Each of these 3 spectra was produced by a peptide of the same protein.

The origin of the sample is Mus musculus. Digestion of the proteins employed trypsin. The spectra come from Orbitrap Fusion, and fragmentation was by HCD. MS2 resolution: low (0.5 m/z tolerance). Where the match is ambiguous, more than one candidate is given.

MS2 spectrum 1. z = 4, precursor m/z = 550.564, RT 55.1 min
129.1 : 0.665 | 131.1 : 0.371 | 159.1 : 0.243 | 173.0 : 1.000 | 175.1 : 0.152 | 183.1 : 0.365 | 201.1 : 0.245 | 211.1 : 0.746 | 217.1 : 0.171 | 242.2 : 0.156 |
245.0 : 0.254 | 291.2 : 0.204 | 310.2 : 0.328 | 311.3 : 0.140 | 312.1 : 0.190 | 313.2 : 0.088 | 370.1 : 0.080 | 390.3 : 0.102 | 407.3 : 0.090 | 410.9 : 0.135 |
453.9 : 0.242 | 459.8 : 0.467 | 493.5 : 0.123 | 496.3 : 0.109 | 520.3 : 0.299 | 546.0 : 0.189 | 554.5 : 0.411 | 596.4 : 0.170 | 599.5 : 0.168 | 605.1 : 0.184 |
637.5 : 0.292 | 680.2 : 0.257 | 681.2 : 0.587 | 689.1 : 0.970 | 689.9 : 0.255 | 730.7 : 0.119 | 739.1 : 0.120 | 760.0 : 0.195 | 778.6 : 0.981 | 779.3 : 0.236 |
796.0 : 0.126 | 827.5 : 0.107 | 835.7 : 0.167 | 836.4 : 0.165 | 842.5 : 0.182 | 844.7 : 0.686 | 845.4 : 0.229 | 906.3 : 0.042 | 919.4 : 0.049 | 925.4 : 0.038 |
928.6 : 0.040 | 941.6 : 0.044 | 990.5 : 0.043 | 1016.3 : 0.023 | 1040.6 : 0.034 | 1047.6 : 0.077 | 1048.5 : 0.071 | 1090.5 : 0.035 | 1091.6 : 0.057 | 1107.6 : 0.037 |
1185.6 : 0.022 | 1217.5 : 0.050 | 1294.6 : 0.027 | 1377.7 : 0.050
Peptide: SAMLLKPQLGLGAMSRLPSTK [0.99]
Ions assigned:
ion	m/z
y8	919.4
y9	990.5
y10	1047.6
y12	1217.5
y15(2+)	778.6
y16(2+)	842.5
y18(3+)	637.5
y19(3+)	681.2
b2	159.1
b10(2+)	520.3
y1-H2O	129.1
b12-H2O(2+)	596.4
a2	131.1

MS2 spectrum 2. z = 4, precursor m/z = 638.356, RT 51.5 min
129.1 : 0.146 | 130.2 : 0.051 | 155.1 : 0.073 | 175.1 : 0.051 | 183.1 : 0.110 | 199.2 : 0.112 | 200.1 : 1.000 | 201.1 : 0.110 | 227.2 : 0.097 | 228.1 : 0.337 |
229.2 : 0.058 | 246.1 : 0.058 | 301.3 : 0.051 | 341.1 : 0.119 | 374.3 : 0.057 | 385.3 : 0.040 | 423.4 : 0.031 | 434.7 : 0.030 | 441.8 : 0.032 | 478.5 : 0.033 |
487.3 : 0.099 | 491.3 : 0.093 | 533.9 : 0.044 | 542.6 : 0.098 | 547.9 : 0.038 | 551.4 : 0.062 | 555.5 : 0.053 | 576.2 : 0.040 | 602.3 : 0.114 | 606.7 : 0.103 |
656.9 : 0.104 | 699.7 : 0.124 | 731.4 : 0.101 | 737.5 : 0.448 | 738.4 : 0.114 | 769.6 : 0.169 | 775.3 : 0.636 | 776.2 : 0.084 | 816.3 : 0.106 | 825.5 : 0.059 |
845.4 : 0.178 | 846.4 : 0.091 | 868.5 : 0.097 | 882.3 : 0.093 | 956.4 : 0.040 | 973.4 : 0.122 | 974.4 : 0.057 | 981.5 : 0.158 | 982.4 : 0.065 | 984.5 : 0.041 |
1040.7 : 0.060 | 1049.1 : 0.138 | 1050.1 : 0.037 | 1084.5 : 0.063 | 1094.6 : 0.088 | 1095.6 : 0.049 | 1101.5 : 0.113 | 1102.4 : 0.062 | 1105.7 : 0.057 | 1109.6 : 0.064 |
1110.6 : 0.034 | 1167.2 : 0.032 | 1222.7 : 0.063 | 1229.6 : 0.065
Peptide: NIILEERIQVLQQQNEDLKAR [0.99]
Ions assigned:
ion	m/z
y1	175.1
y2	246.1
y3	374.3
y4	487.3
y5	602.3
y6	731.4
y7	845.4
y7(2+)	423.4
y8	973.4
y9	1101.5
y9(2+)	551.4
y10	1229.6
y16(2+)	984.5
y16(3+)	656.9
y17(2+)	1049.1
y17(3+)	699.7
y18(2+)	1105.7
y18(3+)	737.5
y19(3+)	775.3
b2	228.1
b3	341.1
b7	868.5
b7(2+)	434.7
b8	981.5
b8(2+)	491.3
b9	1109.6
y8-NH3	956.4
y9-NH3	1084.5
a2	200.1
y7 isotope	846.4
y8 isotope	974.4
b8 isotope	982.4
y9 isotope	1102.4
b9 isotope	1110.6

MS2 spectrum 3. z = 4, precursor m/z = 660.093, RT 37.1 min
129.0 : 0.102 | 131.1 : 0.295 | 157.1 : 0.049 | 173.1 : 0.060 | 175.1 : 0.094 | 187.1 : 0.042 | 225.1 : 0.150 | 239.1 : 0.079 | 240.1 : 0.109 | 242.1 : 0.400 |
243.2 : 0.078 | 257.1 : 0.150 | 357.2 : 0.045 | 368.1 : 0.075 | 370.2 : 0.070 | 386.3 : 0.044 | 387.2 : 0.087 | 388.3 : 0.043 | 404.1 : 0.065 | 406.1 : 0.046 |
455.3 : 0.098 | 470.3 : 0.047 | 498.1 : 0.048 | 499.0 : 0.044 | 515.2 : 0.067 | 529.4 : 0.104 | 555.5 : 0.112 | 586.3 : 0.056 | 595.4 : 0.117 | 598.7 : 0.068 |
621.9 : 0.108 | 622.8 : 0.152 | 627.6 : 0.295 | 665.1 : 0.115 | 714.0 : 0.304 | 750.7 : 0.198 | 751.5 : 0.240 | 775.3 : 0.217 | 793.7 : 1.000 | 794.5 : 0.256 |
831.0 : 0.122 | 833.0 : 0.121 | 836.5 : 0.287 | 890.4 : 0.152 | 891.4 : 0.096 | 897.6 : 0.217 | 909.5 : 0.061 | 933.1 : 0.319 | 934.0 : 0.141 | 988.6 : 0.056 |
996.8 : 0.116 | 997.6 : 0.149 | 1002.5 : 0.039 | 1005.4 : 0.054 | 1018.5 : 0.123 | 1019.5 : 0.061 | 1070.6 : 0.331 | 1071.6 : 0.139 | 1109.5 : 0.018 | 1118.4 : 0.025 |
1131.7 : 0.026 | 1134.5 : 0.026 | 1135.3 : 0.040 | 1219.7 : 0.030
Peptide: LQQQFQAESARLQAEHQDQLLR [0.99]
Ions assigned:
ion	m/z
y1	175.1
y4	529.4
y7	909.5
y7(2+)	455.3
y9	1109.5
y9(2+)	555.5
y14(2+)	833.0
y15(2+)	897.6
y16(2+)	933.1
y17(3+)	665.1
y18(2+)	1070.6
y18(3+)	714.0
y19(2+)	1134.5
b2	242.1
b3	370.2
b4	498.1
b10	1131.7
y1-H2O	157.1
y10-H2O	1219.7
b2-NH3	225.1
a4	470.3
b6(2+) or y6(2+)	387.2
b16(3+) or y16(3+)	622.8

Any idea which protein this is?
Microtubule-associated tumor suppressor candidate 2 homolog (Mtus2, Q3UHD3).

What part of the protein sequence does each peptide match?
SAMLLKPQLGLGAMSRLPSTK (747-767), LQQQFQAESARLQAEHQDQLLR (1088-1109), NIILEERIQVLQQQNEDLKAR (1254-1274).

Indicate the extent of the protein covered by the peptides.
Out of 1353 residues, 64; that is 5%.